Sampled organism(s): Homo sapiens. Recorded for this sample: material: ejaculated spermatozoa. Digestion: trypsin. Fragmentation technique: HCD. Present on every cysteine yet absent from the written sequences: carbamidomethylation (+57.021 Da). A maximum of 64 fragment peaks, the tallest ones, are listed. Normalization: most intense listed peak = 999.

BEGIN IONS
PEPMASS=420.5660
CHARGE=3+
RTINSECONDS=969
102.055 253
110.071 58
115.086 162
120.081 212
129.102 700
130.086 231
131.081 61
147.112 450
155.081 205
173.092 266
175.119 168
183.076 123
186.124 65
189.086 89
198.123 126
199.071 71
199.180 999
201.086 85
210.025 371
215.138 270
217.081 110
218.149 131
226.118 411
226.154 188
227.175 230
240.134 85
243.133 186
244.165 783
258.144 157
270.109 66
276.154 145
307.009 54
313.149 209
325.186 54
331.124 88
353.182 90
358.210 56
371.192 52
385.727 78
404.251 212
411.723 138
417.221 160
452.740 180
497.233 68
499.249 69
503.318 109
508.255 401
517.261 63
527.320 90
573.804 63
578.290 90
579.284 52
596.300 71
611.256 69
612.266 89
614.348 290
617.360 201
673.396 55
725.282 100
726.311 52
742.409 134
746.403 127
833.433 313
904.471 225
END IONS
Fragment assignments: 147.112 = y(1) +K | 276.154 = y(2) +E | 404.251 = y(3) +K | 503.318 = y(4) +V | 617.360 = y(5) +N | 746.403 = y(6) +E | 833.433 = y(7) +S | 417.221 = y(7)++ | 904.471 = y(8) +A | 452.740 = y(8)++ | 517.261 = y(9)++ +E | 573.804 = y(10)++ +L | 227.175 = b(2) +LL | 129.102 = y(1)-H2O | 130.086 = y(1)-NH3 | 258.144 = y(2)-H2O | 508.255 = y(9)-H2O++ | 199.180 = a(2) | 331.124 = int. SEN | 102.055 = immonium E
Best hit: LLEASENVKEK
Match confidence: 99%
Other contenders: none in contention
Modifications: none | Theoretical neutral mass: 1258.6769 Da | Error: -0.6 ppm | Matched intensity: 46% | Taxon: Homo sapiens | Order taken from the database: none